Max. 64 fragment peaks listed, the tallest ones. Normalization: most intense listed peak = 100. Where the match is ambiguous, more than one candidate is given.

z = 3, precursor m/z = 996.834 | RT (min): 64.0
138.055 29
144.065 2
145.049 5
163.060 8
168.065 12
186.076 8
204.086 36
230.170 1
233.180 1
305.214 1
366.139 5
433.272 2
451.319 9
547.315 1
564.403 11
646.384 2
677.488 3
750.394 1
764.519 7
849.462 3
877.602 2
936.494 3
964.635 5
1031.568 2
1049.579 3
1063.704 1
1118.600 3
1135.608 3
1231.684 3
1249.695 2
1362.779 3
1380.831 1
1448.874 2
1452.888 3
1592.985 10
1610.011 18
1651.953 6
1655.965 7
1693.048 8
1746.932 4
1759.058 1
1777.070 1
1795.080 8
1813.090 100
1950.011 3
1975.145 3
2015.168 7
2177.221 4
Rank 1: [+304.2071]-QN[+1378.4757]VSLSILK[+304.2071], strong, 90%
Formula: C112[13C]14H216N16[15N]4O60 | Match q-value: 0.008 | Protein: Glutamate receptor ionotropic, NMDA 1 (Grin1, P35439) | Residues whose order the peaks leave open: none
Peak assignments:
138.055 29 oxonium HexNAc fragment
144.065 2 oxonium HexNAc fragment
145.049 5 unknown
163.060 8 unknown
168.065 12 oxonium HexNAc-2H2O
186.076 8 oxonium HexNAc-H2O
204.086 36 oxonium HexNAc
230.170 1 unknown
233.180 1 unknown
305.214 1 cleaved tag
366.139 5 oxonium HexHexNAc
433.272 2 b1
451.319 9 y1
547.315 1 b2
564.403 11 y2
646.384 2 b3
677.488 3 y3
750.394 1 unknown
764.519 7 y4
849.462 3 unknown
877.602 2 y5
936.494 3 unknown
964.635 5 y6
1031.568 2 unknown
1049.579 3 unknown
1063.704 1 y7
1118.600 3 unknown
1135.608 3 unknown
1231.684 3 unknown
1249.695 2 unknown
1362.779 3 unknown
1380.831 1 unknown
1448.874 2 unknown
1452.888 3 unknown
1592.985 10 unknown
1610.011 18 Y0
1651.953 6 unknown
1655.965 7 unknown
1693.048 8 unknown
1746.932 4 unknown
1759.058 1 unknown
1777.070 1 unknown
1795.080 8 unknown
1813.090 100 Y1
1950.011 3 unknown
1975.145 3 unknown
2015.168 7 unknown
2177.221 4 unknown

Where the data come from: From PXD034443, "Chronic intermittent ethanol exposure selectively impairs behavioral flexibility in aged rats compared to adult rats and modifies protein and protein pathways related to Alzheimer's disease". Source species: Rattus norvegicus. Sample details: material: hippocampus; time: aged (70 weeks old at start); tmt mix: ethanol gavage and water gavage rats; fraction: 11. Protease: trypsin. Spectra from Q Exactive HF.